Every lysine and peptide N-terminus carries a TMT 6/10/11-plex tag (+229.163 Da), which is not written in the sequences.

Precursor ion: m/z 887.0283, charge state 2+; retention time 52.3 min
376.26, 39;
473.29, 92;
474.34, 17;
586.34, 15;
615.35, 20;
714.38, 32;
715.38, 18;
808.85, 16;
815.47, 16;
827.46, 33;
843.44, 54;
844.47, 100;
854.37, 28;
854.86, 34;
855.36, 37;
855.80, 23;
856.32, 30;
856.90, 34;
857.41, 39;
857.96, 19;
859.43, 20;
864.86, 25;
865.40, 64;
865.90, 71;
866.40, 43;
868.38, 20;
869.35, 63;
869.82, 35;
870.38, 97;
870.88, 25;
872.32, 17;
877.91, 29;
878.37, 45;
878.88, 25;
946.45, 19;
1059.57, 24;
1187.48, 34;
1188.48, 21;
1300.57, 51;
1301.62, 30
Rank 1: AGSGLVLSGSEIPK
Reliability: 0.99
Could also be: none
Molecular formula: C73[13C]8H139N17[15N]2O24
Precursor mass error: -1.6 ppm
Backbone bonds with an ion: 8 of 13
Protein: BCL-6 corepressor (BCOR, Q6W2J9)
Observed mass: 1772.042 Da
Order taken from the database: A1-L5, G9-S10
Assigned peaks:
376.26: y1
473.29: y2
474.34: y2 M+1
586.34: y3
615.35: b5
714.38: b6
715.38: y4
827.46: b7
859.43: y6
877.91: parent-H2O 2+
946.45: y7
1059.57: y8
1187.48: b11
1188.48: b11 M+1
1300.57: b12
1301.62: b12 M+1

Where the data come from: The sample was prepared from Homo sapiens. Protease used: trypsin. Data were collected with CID fragmentation on LTQ Orbitrap. Fragment m/z values are accurate only to about 0.5.